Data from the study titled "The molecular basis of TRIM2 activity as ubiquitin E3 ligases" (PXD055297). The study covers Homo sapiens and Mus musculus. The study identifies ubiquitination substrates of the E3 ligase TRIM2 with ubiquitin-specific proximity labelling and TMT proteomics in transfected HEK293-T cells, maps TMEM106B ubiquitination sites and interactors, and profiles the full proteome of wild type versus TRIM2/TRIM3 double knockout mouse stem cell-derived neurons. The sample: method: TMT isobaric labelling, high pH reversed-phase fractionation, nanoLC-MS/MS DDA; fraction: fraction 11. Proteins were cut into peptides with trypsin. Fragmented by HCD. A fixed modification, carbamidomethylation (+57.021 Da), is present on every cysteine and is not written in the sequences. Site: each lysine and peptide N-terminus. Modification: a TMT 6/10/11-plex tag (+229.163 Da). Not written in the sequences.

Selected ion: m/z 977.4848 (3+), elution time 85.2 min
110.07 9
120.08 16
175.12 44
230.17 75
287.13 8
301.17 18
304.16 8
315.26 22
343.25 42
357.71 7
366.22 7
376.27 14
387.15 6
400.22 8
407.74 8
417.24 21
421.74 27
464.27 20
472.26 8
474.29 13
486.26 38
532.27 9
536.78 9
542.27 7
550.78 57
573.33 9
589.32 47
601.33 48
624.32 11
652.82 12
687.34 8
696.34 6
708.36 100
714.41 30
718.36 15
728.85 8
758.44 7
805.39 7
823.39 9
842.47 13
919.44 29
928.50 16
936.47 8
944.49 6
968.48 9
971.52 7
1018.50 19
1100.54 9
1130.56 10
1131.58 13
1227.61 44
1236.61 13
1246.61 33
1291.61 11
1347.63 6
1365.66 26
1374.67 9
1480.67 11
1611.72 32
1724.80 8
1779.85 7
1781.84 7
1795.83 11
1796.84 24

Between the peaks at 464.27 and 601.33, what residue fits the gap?
Gap: 137.06 | Match: histidine (H) | Residue mass: 137.06

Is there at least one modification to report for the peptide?
Yes, this peptide has oxidation on M17.

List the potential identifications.
AYHLQEEFGSTFPSDSM(ox)LLDLER
Confidence: 90%
Other candidates: n/a

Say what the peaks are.
110.07 -> imm H, 120.08 -> imm F, 175.12 -> y1+, 230.17 -> whole tag, 287.13 -> y2-NH3+, 301.17 -> b3++, 304.16 -> y2+, 357.71 -> b4++, 387.15 -> int. QEE, 400.22 -> y3-NH3+, 417.24 -> y3+, 421.74 -> b5++, 464.27 -> b2+, 486.26 -> b6++, 532.27 -> y4+, 542.27 -> b7-NH3++, 550.78 -> b7++, 573.33 -> a3+, 601.33 -> b3+, 624.32 -> b8++, 652.82 -> b9++, 687.34 -> b10-H2O++, 696.34 -> b10++, 714.41 -> b4+, 758.44 -> y6+, 842.47 -> b5+, 928.50 -> y8-CH4SO+, 971.52 -> b6+, 1130.56 -> y10-CH4SO+, 1227.61 -> y11-CH4SO+, 1291.61 -> y11+